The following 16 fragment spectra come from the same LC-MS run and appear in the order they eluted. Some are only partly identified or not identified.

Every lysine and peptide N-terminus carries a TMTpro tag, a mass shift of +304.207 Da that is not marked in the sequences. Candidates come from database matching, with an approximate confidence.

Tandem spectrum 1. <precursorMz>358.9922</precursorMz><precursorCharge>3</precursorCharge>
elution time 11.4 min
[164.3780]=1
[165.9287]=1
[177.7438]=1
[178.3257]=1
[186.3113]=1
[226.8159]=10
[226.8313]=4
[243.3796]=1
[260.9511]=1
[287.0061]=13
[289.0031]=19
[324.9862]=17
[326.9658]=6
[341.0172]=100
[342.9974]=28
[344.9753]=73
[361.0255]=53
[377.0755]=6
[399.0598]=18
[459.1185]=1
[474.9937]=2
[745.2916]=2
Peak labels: none
Best match: not identified

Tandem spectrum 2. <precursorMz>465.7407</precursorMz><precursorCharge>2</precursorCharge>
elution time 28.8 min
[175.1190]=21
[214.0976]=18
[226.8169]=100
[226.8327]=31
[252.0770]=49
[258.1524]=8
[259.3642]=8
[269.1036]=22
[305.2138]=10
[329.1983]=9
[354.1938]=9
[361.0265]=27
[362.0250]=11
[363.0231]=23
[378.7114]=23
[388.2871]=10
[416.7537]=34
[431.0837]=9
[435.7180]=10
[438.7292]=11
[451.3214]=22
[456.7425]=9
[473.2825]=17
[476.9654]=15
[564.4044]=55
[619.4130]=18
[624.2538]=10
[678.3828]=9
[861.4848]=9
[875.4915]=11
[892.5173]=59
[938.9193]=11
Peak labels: none
Best match: no confident match

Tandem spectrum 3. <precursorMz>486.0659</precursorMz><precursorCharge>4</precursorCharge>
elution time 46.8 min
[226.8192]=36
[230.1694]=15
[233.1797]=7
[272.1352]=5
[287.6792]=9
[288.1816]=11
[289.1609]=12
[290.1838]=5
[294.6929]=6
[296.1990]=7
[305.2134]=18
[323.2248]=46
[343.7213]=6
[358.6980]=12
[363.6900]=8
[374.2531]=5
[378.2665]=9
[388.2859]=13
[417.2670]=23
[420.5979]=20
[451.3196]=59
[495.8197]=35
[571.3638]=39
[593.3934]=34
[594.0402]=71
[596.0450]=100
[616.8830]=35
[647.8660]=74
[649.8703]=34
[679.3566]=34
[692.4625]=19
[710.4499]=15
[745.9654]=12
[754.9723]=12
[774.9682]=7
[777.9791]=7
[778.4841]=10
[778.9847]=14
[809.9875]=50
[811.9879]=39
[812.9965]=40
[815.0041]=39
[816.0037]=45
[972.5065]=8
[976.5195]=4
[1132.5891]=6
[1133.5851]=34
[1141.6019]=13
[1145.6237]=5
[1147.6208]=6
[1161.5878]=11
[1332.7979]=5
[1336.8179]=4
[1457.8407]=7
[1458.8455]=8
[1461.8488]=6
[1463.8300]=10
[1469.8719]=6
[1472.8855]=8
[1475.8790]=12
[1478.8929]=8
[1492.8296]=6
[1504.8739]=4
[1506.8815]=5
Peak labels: y1 +K (451.3196) | y3 +AA (593.3934) | y4 +V (692.4625) | b2^2 +RN (288.1816) | b4^3 +KL (374.2531) | b5^3 +E (417.2670) | b7^2 +VA (710.4499) | b8^2 +A (745.9654) | b3-17^2 (495.8197) | b5-17^2 (616.8830) | whole tag (305.2134)
Best match: RNKLEVAAK
Confidence in the match: 75%

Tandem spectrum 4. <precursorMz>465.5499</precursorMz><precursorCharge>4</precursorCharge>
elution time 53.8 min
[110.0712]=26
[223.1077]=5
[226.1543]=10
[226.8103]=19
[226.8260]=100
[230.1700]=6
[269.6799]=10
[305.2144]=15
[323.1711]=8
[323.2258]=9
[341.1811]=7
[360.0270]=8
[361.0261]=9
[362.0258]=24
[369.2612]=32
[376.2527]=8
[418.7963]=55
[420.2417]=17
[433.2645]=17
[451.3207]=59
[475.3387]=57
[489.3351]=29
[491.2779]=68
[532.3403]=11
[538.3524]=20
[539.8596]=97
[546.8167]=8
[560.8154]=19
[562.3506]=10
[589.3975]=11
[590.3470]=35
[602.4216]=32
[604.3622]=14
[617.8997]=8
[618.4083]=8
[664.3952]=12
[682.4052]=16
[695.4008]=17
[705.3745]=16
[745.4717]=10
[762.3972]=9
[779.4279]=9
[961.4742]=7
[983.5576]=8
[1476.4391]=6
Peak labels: y1 +K (451.3207) | y2 +S (538.3524) | y2^2 (269.6799) | y4 +GS (682.4052) | b1^2 +K (369.2612) | b2^2 +V (418.7963) | b3^2 +I (475.3387) | b4^2 +E (539.8596) | b5^2 +V (589.3975) | b6^2 +G (617.8997) | y4-18 (664.3952) | whole tag (305.2144)
Best match: KVIEVGSSK
Confidence in the match: 99%

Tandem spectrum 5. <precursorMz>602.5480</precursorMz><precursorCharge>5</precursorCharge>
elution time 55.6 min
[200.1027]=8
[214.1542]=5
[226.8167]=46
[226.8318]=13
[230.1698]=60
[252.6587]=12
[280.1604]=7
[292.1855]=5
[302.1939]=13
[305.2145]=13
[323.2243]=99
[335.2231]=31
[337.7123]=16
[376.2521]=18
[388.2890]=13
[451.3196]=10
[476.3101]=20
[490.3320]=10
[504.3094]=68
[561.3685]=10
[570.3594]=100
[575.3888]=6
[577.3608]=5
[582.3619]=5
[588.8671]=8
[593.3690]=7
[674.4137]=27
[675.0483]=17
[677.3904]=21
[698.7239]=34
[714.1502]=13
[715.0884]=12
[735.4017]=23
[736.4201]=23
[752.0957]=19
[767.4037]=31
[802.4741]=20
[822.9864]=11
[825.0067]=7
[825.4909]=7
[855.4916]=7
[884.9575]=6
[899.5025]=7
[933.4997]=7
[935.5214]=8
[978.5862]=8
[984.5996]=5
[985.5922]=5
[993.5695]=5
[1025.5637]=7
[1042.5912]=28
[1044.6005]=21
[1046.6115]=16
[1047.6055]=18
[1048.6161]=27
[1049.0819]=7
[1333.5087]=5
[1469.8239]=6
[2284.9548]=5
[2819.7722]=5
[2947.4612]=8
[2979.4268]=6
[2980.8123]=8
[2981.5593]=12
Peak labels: none
Best match: unidentified

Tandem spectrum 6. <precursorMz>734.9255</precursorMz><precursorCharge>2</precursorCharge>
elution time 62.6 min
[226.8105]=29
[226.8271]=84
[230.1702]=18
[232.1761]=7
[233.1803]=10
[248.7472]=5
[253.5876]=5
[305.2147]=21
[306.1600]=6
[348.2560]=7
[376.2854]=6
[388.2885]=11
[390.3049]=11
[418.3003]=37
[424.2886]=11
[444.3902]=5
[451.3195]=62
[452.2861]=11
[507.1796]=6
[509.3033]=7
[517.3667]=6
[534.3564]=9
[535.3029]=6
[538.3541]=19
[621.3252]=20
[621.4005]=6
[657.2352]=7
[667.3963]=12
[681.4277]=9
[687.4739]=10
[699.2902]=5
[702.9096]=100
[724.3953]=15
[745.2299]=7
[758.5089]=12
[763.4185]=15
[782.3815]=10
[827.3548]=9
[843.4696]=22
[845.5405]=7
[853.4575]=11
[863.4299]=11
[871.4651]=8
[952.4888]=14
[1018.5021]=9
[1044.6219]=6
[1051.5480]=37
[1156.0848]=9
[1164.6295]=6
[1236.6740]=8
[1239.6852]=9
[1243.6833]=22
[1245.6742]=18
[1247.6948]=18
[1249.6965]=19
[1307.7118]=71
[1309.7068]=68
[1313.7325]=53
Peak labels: y7 (782.3815) | y9 +GL (952.4888) | y10 +V (1051.5480) | b1 +I (418.3003) | b2 +V (517.3667) | b4 +GL (687.4739) | b5 +A (758.5089) | b6 +S (845.5405) | a1 (390.3049) | whole tag (305.2147)
Best match: IVGLASTQGYR
Confidence in the match: 80%

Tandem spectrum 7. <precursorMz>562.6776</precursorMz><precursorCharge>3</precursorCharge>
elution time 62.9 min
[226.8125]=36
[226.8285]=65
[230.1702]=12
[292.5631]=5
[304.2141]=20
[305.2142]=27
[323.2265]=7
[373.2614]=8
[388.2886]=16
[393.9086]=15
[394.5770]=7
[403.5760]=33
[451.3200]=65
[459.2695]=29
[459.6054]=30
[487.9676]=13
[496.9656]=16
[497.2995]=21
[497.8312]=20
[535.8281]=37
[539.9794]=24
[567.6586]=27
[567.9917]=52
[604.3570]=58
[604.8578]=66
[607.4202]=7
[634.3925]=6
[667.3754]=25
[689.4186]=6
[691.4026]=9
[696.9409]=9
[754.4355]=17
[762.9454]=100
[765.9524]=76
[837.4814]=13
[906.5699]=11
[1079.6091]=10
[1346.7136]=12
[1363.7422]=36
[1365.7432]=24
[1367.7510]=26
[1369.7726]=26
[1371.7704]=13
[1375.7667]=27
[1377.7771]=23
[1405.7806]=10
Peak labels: y2 +KR (607.4202) | y2^2 (304.2141) | y5 +GLE (906.5699) | y8^2 +TFL (634.3925) | b3 +NTF (667.3754) | b5 +LG (837.4814) | b7 +LE (1079.6091) | whole tag (305.2142)
Best match: NTFLGLEKR
Confidence in the match: 55%

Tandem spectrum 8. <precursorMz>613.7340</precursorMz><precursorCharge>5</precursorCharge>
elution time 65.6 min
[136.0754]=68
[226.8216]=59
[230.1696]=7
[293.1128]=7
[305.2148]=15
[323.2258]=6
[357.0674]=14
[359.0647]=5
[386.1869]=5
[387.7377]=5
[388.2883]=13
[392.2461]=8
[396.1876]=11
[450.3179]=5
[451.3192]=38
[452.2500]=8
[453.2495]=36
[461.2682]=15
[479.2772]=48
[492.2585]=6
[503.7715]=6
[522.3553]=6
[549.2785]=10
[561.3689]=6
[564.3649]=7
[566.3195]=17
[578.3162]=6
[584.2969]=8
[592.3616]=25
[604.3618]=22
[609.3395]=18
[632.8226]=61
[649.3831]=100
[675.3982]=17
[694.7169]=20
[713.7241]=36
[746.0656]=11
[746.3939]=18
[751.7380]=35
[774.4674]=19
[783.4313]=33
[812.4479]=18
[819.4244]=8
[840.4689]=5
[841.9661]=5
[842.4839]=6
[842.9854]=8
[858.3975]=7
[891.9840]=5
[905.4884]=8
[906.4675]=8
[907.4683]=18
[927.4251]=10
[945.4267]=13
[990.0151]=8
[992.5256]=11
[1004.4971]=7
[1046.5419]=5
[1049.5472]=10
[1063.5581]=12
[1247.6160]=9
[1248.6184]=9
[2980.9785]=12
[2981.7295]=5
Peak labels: y4 (549.2785) | y7 +SIR (905.4884) | y7^2 (453.2495) | y9^2 +FD (584.2969) | y10^2 +P (632.8226) | y11^3 +K (566.3195) | y15^3 (694.7169) | y16^3 +G (713.7241) | y17^3 +N (751.7380) | b1 +S (392.2461) | b2 +S (479.2772) | b3 +L (592.3616) | b4 +G (649.3831) | b5 +Y (812.4479) | y10-17 (1247.6160) | y11-17^2 (840.4689) | b2-18 (461.2682) | a3 (564.3649) | int(QK) (561.3689) | imm. Y (136.0754) | whole tag (305.2148) | y10-17 iso1 (1248.6184)
Best match: SSLGYNGGSLQKPFDSIRPNYR
Confidence in the match: 99%

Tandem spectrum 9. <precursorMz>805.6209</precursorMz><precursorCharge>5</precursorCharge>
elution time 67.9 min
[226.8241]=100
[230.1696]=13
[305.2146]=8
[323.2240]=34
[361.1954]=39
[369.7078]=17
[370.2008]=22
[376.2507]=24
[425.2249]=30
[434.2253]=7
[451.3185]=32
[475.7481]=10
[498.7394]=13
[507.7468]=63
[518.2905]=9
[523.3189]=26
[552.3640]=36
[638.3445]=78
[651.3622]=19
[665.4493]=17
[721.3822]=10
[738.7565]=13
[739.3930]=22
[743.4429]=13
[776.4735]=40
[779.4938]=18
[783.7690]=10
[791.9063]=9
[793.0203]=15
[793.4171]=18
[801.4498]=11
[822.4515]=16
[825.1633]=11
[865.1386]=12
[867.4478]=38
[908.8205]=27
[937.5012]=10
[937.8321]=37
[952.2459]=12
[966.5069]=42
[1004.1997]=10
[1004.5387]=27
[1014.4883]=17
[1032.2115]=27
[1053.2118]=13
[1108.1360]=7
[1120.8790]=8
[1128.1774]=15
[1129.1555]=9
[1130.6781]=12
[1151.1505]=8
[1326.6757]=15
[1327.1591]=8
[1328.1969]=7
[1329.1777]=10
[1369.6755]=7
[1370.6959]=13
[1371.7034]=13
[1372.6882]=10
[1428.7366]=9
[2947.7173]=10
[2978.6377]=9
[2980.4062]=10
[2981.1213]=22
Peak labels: none
Best match: no reliable match

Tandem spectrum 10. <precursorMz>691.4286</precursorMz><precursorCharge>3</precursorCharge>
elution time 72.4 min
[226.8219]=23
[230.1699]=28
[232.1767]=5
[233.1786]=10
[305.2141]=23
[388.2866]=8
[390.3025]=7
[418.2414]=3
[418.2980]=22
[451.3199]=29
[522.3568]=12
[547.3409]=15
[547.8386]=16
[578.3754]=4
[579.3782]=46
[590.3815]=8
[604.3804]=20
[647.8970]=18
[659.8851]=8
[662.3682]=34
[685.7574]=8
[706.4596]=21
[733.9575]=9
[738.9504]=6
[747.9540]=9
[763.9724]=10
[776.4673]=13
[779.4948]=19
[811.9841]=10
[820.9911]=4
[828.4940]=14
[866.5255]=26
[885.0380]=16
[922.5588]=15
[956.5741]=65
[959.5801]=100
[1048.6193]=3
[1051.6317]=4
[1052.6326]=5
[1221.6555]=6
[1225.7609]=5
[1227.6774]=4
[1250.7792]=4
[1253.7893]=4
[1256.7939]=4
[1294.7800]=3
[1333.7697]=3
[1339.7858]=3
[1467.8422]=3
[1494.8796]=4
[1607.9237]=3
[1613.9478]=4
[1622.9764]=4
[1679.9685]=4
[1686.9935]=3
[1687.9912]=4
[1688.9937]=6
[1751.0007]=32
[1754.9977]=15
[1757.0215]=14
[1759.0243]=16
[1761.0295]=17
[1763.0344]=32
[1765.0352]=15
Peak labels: none
Best match: no reliable match

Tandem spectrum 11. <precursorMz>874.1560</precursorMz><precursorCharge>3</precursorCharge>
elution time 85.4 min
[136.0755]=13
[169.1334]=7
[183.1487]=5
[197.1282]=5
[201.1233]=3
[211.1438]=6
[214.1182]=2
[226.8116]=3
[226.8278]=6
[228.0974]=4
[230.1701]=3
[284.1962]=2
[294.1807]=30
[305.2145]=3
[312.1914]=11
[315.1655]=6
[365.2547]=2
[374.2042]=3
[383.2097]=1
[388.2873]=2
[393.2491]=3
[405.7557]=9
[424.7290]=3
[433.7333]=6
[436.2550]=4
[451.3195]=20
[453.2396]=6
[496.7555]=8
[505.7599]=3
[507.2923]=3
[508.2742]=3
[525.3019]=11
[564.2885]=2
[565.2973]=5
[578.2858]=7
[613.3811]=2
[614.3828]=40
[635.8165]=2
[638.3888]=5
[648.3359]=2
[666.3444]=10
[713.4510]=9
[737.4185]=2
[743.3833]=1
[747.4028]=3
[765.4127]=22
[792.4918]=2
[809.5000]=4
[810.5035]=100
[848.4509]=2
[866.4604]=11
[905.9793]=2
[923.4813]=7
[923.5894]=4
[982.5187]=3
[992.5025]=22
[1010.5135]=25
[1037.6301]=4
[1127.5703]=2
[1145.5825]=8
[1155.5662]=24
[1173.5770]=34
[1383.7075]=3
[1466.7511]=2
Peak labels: y1 +K (451.3195) | y2 +Y (614.3828) | y3 +V (713.4510) | y4 +P (810.5035) | y4^2 (405.7557) | y5 +I (923.5894) | y6 +N (1037.6301) | b1 +M (436.2550) | b2 +E (565.2973) | b3 +T (666.3444) | b4 +V (765.4127) | b5 +T (866.4604) | b6 +G (923.4813) | b7 +S (1010.5135) | b8 +Y (1173.5770) | b10 +PL (1383.7075) | y4-18 (792.4918) | b3-18 (648.3359) | b4-18 (747.4028) | b5-18 (848.4509) | b7-18 (992.5025) | b8-18 (1155.5662) | b11-18 (1466.7511) | a4 (737.4185) | a7 (982.5187) | a8 (1145.5825) | int(PV-28) (169.1334) | int(PL-28) (183.1487) | int(PV) (197.1282) | int(TV) (201.1233) | int(PL) (211.1438) | int(VN) (214.1182) | int(PLT-18) (294.1807) | int(PLT) (312.1914) | int(TVN) (315.1655) | int(YPL) (374.2042) | int(PLTVN) (525.3019) | int(PLTVNI) (638.3888) | imm. Y (136.0755) | whole tag (305.2145)
Best match: METVTGSYPLTVNIPVYK
Confidence in the match: 99%

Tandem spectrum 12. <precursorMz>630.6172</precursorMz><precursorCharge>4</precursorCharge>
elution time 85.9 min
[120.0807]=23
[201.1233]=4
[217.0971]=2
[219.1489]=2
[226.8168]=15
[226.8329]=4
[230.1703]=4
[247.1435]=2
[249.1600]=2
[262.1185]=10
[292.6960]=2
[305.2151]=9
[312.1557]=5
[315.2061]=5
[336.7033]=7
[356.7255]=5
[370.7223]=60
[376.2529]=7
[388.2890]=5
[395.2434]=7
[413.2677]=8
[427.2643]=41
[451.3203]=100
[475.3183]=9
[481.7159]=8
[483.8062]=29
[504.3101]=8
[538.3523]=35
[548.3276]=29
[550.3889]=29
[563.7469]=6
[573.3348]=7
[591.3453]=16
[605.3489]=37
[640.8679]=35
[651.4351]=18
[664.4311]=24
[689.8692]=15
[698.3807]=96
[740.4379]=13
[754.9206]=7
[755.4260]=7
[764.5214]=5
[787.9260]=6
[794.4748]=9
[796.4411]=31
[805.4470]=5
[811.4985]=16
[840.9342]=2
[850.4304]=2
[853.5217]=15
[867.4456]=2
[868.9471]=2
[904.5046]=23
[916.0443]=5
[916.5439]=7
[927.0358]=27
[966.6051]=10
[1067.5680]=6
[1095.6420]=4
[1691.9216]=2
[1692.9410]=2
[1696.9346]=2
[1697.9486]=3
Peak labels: y1 +K (451.3203) | y2 +V (550.3889) | y3 +N (664.4311) | y4 +F (811.4985) | b2 +GL (475.3183) | b4 +HQ (740.4379) | b4^2 (370.7223) | b5 +I (853.5217) | b5^2 (427.2643) | b6 +I (966.6051) | b6^2 (483.8062) | b7 +E (1095.6420) | b7^2 (548.3276) | b8^2 +N (605.3489) | b9^2 +A (640.8679) | b10^2 +D (698.3807) | b11^2 +L (754.9206) | b12^2 +T (805.4470) | y4-17 (794.4748) | b10-17^2 (689.8692) | b12-18^2 (796.4411) | b13-17 (1691.9216) | int(TV) (201.1233) | int(VF-28) (219.1489) | int(VF) (247.1435) | int(FN) (262.1185) | imm. F (120.0807) | whole tag (305.2151) | b11^2 iso1 (755.4260)
Best match: GLHQIIENADLTVFNVK
Confidence in the match: 99%

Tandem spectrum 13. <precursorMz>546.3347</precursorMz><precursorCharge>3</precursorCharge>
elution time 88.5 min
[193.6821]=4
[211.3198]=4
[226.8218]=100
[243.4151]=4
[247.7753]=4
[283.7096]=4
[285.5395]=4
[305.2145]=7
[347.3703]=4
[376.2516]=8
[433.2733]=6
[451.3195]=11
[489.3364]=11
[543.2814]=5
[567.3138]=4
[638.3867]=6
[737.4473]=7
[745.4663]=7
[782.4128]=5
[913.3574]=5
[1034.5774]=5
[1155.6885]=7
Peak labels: none
Best match: no peptide assigned

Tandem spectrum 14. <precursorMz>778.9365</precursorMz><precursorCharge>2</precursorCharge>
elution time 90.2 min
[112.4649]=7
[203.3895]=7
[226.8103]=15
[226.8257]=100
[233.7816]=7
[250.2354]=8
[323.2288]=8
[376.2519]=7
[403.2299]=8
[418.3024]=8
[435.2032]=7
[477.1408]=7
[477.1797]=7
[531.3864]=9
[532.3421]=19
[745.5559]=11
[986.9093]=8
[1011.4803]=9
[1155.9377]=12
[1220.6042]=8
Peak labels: none
Best match: unidentified

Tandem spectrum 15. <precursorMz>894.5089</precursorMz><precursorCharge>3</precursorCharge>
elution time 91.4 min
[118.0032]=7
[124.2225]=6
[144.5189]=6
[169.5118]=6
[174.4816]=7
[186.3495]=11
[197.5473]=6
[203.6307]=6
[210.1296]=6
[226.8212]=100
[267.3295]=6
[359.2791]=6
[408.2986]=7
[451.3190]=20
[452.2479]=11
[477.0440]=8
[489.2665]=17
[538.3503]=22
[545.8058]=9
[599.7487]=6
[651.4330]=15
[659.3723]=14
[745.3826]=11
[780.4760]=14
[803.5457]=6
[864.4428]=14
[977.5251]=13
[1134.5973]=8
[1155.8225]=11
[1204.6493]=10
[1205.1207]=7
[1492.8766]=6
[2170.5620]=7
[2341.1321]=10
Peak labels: none
Best match: no reliable match

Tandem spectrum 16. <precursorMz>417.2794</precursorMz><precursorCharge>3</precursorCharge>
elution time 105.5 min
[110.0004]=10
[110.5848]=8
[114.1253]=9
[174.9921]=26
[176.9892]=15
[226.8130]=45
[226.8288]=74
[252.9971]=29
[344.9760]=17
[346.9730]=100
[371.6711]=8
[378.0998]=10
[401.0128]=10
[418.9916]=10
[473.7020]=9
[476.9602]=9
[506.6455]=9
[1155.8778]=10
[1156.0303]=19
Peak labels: none
Best match: none found

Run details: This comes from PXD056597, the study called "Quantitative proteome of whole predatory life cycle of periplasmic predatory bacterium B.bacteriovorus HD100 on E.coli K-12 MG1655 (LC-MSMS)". organism=Bdellovibrio bacteriovorus HD100. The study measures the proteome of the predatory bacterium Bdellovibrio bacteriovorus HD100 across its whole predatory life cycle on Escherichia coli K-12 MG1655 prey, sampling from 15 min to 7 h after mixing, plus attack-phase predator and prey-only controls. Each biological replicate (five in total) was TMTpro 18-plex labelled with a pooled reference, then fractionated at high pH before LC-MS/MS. enzyme=trypsin. The peptides were measured on Orbitrap Fusion Lumos.